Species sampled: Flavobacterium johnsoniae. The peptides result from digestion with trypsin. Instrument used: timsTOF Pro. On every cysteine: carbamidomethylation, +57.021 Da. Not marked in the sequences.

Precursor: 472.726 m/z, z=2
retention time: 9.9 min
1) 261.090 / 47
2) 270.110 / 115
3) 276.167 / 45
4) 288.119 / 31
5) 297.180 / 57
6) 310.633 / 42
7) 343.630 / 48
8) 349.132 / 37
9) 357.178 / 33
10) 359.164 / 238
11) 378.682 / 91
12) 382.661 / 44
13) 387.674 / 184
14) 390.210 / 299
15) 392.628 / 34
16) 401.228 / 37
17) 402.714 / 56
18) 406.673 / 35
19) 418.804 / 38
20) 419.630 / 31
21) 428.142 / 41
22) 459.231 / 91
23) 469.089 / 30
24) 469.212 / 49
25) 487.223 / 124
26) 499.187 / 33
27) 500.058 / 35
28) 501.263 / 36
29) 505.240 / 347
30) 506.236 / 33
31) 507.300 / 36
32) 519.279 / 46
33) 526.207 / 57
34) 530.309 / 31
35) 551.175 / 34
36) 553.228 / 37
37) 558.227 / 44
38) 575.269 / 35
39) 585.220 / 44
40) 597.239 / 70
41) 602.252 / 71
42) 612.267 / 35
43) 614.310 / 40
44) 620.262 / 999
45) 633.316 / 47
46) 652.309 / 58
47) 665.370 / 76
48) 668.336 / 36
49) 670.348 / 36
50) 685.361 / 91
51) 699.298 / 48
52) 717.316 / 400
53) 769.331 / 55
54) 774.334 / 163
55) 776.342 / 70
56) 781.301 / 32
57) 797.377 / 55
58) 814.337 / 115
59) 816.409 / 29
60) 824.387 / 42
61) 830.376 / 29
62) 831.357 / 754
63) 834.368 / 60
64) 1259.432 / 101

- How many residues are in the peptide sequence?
  The peptide is 10 residues long.

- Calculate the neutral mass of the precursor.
  M = (m/z − 1.00728) × 2 = 943.437 Da.

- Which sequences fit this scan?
    LGGPDN[Deamidated]GGTR (0.99)

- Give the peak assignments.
  620.26 (y6), 831.36 (y9), 717.32 (y7), 505.24 (y5), 390.21 (y4), 359.16 (y7^2+), 387.67 (y8^2+), 774.33 (y8), 487.22 (y5-H2O), 814.34 (y9-NH3), 270.11 (int(GPD)), 602.25 (y6-H2O), 699.30 (y7-H2O), 276.17 (y2), 310.63 (y6^2+), 612.27 (b7)

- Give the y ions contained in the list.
  y2, y4, y5, y6, y7, y8 and y9.

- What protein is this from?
  Susd and RagB outer membrane lipoprotein (SAMN05444388_10227, A0A1M5IBB6), residues 507 to 516; it is shared, with other genes numbering 1.

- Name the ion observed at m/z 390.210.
  For m/z 390.210, the assignment is y4: the last 4 residues (GGTR), charge 1+.

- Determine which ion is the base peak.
  m/z 620.262, ion y6, the last 6 residues (DNGGTR), charge 1+.